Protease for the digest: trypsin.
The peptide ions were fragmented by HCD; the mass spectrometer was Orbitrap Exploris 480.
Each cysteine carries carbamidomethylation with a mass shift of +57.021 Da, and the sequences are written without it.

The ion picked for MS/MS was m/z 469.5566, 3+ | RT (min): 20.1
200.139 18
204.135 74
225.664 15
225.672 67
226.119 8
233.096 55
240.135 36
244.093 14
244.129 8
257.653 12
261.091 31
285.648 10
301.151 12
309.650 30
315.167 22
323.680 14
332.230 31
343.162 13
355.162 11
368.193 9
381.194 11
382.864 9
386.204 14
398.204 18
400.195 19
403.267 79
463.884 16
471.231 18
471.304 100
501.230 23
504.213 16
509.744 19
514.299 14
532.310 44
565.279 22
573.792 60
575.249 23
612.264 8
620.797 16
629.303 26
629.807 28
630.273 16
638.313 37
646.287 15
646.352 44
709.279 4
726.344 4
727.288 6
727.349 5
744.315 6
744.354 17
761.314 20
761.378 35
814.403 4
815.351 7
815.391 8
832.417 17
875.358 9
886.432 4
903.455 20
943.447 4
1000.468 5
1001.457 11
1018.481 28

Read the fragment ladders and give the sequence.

Taking the precursor at m/z 469.5566 with its charge of 3+, we get a neutral mass of 1405.648 Da.

From a start of water plus a proton (19.018), the y ions read from the C-terminal end:
y2 204.135: +185.117 = maybe G + K; order not shown
y3 332.230: +128.095 = K
y4 403.267: +71.037 = A
y5 532.310: +129.043 = E
y6 646.352: +114.042 = N
y7 761.378: +115.026 = D
y8 832.417: +71.039 = A
y9 903.455: +71.038 = A
y10 1018.481: +115.026 = D
The gap from the last y ion to the whole peptide (MH+) is 388.17, which corresponds to a gap of unknown composition

In the b series, reading runs from the N-terminus and begins at a proton (1.007):
b2 261.091: +260.084 = maybe E + M; order not shown
b4 504.213: +243.122 = maybe D + K, or R + S; order not shown
b5 575.249: +71.036 = A
b6 646.287: +71.038 = A
b7 761.314: +115.027 = D
b8 875.358: +114.044 = N

Joining the ladders at b 261.091 and y 1018.481: 128.09 = K

So far the sequence reads <gap 260.084>KDAADNEAK<gap 185.117>, with masses in place of the unread parts.

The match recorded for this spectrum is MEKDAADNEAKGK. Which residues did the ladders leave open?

260.084 = ME (calculated 260.083)
185.117 = GK (calculated 185.116)
Total: 1405.651 Da calculated, 1405.648 Da from the precursor.

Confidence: confident, 99%
Explained peaks:
| m/z | ion |
|---|---|
| 200.139 | int. AK |
| 204.135 | y2 |
| 233.096 | a2 |
| 244.093 | int. NE |
| 244.129 | int. KD |
| 257.653 | y5-18(2+) |
| 261.091 | b2 |
| 315.167 | y6-17(2+) |
| 323.680 | y6(2+) |
| 332.230 | y3 |
| 381.194 | y7(2+) |
| 382.864 | y11(3+) |
| 386.204 | int. KDAA |
| 403.267 | y4 |
| 463.884 | p-17(3+) |
| 501.230 | y10-17(2+) |
| 504.213 | b4 |
| 509.744 | y10(2+) |
| 514.299 | y5-18 |
| 532.310 | y5 |
| 565.279 | y11-17(2+) |
| 573.792 | y11(2+) |
| 575.249 | b5 |
| 629.303 | y12-18(2+) |
| 629.807 | y12-18(2+) iso1 |
| 638.313 | y12(2+) |
| 646.287 | b6 |
| 646.352 | y6 |
| 744.354 | y7-17 |
| 761.314 | b7 |
| 761.378 | y7 |
| 814.403 | y8-18 |
| 815.391 | y8-17 |
| 832.417 | y8 |
| 875.358 | b8 |
| 886.432 | y9-17 |
| 903.455 | y9 |
| 1000.468 | y10-18 |
| 1001.457 | y10-17 |
| 1018.481 | y10 |